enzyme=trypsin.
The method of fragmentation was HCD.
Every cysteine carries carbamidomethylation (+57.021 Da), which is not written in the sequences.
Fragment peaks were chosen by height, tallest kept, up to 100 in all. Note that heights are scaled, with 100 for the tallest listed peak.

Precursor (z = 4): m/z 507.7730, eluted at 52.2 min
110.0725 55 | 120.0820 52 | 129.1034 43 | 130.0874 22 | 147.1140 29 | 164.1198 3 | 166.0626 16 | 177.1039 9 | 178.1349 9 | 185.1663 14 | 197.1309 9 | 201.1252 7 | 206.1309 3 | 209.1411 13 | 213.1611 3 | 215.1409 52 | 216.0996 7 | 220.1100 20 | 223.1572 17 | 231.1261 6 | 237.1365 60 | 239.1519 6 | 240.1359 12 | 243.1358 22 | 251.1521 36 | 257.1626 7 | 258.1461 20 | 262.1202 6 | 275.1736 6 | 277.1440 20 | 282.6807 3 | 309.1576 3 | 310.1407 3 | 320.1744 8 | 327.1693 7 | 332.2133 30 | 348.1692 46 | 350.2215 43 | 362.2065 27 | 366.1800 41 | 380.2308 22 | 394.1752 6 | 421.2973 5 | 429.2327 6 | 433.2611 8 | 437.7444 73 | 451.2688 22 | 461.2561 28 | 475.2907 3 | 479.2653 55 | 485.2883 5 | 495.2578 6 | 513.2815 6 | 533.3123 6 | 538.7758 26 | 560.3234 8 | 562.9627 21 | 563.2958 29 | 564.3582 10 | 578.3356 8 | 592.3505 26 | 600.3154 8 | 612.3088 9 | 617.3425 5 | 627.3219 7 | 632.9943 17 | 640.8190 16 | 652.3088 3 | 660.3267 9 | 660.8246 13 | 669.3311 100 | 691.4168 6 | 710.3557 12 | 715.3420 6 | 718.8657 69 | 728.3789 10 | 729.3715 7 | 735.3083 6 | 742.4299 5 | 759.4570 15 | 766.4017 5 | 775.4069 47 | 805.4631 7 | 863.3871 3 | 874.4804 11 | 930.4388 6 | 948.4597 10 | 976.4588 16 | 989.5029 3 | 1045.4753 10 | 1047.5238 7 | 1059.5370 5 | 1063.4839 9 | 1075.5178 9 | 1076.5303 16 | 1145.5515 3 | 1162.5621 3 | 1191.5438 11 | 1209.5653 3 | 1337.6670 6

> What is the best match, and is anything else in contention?
LEVHLVGGFSDDRQLSQK - 99%

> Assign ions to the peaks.
147.1140 = y1 +K, 275.1736 = y2 +Q, 362.2065 = y3 +S, 475.2907 = y4 +L, 759.4570 = y6 +RQ, 380.2308 = y6 2+, 874.4804 = y7 +D, 437.7444 = y7 2+, 989.5029 = y8 +D, 495.2578 = y8 2+, 538.7758 = y9 2+ +S, 612.3088 = y10 2+ +F, 640.8190 = y11 2+ +G, 1337.6670 = y12 +G, 669.3311 = y12 2+, 718.8657 = y13 2+ +V, 775.4069 = y14 2+ +L, 562.9627 = y15 3+ +H, 243.1358 = b2 +LE, 479.2653 = b4 +VH, 240.1359 = b4 2+, 592.3505 = b5 +L, 691.4168 = b6 +V, 805.4631 = b8 +GG, 129.1034 = y1-H2O, 130.0874 = y1-NH3, 257.1626 = y2-H2O, 258.1461 = y2-NH3, 742.4299 = y6-NH3, 429.2327 = y7-NH3 2+, 660.3267 = y12-H2O 2+, 710.3557 = y13-NH3 2+, 766.4017 = y14-H2O 2+, 461.2561 = b4-H2O, 215.1409 = a2, 451.2688 = a4, 564.3582 = a5, 185.1663 = internal-LV-CO, 201.1252 = internal-LS, 209.1411 = internal-VH-CO, 213.1611 = internal-LV, 216.0996 = internal-SQ, 223.1572 = internal-HL-CO, 237.1365 = internal-VH, 251.1521 = internal-HL, 262.1202 = internal-GGF, 348.1692 = internal-EVH-H2O, 350.2215 = internal-VHL, 366.1800 = internal-EVH, 485.2883 = internal-RQLS, 513.2815 = internal-DRQL, 110.0725 = immonium H, 120.0820 = immonium F, 563.2958 = y15 3+ iso1, 660.8246 = y12-H2O 2+ iso1

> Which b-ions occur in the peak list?
b2, b4, b5, b6 and b8.

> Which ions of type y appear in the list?
y1, y2, y3, y4, y6, y7, y8, y9, y10, y11, y12, y13, y14 and y15.

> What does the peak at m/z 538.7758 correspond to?
Peak m/z 538.7758 -> y9 2+: the last 9 residues (SDDRQLSQK), charge 2+.

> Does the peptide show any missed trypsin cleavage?
Total missed: 1 (after R13).